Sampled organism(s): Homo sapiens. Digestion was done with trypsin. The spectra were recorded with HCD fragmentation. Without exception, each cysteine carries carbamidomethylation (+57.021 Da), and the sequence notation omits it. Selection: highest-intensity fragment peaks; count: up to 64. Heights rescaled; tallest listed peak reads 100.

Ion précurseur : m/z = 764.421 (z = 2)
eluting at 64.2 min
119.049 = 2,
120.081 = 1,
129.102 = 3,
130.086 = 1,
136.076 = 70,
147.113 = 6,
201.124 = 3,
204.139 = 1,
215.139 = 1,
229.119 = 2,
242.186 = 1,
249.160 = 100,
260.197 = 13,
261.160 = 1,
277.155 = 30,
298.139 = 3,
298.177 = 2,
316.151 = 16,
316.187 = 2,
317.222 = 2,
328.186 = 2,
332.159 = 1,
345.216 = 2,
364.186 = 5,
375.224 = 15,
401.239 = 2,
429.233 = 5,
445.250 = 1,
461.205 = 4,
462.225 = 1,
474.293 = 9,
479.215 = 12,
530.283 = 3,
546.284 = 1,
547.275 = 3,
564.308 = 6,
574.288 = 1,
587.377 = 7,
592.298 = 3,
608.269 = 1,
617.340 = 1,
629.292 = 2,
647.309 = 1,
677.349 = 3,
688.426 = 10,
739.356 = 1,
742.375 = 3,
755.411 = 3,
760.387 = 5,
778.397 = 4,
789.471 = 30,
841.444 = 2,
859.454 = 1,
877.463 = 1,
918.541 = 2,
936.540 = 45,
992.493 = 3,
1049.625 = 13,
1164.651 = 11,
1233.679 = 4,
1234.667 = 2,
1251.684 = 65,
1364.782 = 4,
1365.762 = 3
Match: YLSDLFTTLVDLK
Estimated probability: 0.99
Elemental formula: C72H114N14O22
Cleavages seen: 11 of 12
Neutral mass: 1526.827 Da
Peaks accounted for:
120.081  immonium F
129.102  y1-H2O
130.086  y1-NH3
136.076  immonium Y
147.113  y1
201.124  int(LS)
215.139  int(TL)
229.119  int(DL)
242.186  y2-H2O
249.160  a2
260.197  y2
261.160  int(LF)
277.155  b2
298.139  int(LSD-H2O)
298.177  int(TTL-H2O)
316.151  int(LSD)
316.187  int(TTL)
328.186  int(LVD)
364.186  b3
375.224  y3
429.233  int(LSDL)
461.205  b4-H2O
474.293  y4
479.215  b4
574.288  b5-H2O
587.377  y5
592.298  b5
617.340  y11-H2O++
688.426  y6
755.411  precursor-H2O++
789.471  y7
936.540  y8
1049.625  y9
1164.651  y10
1233.679  y11-H2O
1234.667  y11-NH3
1251.684  y11